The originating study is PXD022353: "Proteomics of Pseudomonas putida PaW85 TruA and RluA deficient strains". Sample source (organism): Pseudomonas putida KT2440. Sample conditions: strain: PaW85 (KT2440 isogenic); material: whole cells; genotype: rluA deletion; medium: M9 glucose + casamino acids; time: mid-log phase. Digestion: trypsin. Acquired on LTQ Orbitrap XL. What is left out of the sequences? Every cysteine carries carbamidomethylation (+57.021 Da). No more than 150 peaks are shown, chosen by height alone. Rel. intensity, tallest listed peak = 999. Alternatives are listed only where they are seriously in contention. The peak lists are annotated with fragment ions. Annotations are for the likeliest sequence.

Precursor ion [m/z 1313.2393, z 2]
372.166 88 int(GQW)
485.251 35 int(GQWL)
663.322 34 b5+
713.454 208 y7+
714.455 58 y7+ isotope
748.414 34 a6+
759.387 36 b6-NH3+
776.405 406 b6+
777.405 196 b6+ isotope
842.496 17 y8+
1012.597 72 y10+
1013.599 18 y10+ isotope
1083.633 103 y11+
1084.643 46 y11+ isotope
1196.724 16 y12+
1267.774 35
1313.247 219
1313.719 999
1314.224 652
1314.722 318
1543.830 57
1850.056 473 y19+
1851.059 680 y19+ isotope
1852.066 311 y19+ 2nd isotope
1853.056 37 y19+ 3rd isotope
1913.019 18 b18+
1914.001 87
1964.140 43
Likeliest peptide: YKGQWLPATEALAIAGLEPLTLAAK
Confidence: 90%
Modifications: none
Chemical formula: C123H197N29O34
Share of listed intensity explained: 54%
Backbone bonds with an ion: 7 of 24
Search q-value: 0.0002
Observed mass: 2624.464 Da
Residues the ladder does not order: Y1-W5, P7-A13, G16-L17, P19-K25